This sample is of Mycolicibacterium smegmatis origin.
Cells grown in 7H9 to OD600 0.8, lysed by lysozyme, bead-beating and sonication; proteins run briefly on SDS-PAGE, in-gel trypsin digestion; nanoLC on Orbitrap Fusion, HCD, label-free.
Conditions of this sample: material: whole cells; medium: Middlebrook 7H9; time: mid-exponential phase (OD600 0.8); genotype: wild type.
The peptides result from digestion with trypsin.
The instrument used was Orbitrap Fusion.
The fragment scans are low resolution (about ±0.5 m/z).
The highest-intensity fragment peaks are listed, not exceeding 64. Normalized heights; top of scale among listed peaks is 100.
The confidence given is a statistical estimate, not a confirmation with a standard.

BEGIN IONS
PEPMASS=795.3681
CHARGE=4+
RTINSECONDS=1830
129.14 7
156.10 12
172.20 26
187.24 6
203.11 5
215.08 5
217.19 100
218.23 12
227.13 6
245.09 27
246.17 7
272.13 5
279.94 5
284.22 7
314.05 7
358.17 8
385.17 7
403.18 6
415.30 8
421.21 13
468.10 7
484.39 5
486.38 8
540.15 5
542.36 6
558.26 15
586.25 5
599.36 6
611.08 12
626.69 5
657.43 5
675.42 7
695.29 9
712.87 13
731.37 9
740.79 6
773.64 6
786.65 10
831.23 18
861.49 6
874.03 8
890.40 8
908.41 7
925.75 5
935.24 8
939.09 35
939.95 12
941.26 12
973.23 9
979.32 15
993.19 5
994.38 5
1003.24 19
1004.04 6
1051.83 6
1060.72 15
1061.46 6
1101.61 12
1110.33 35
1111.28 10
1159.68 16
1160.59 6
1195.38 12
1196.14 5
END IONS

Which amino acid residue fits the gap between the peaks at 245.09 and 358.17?
The observed gap, 113.08, agrees with the residue mass of leucine or isoleucine (L/I), 113.08.

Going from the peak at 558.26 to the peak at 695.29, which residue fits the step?
They sit 137.03 apart, and that matches histidine (H) (residue mass 137.06).

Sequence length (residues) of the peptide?
29 residues long.

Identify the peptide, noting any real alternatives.
MILTTETAVVDKPADEDEHGHGHHHGHAH
Est. probability: 99%
Next best: nothing close

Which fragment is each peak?
- a2, 217.19
- y20^2, 1110.33
- y17^2, 939.09
- b2, 245.09
- y18^2, 1003.24
- y21^2, 1159.68
- y19^2, 1060.72
- y5, 558.26
- y4, 421.21
- y22^2, 1195.38
- y26^3, 941.26
- y11^2, 611.08
- y1, 156.10
- y6, 695.29
- b3, 358.17
- y16^2, 890.40
- y12^2, 675.42
- y4-H2O, 403.18
- b8, 861.49
- y5-H2O, 540.15

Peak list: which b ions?
b2, b3 and b8.

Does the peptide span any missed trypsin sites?
None were missed.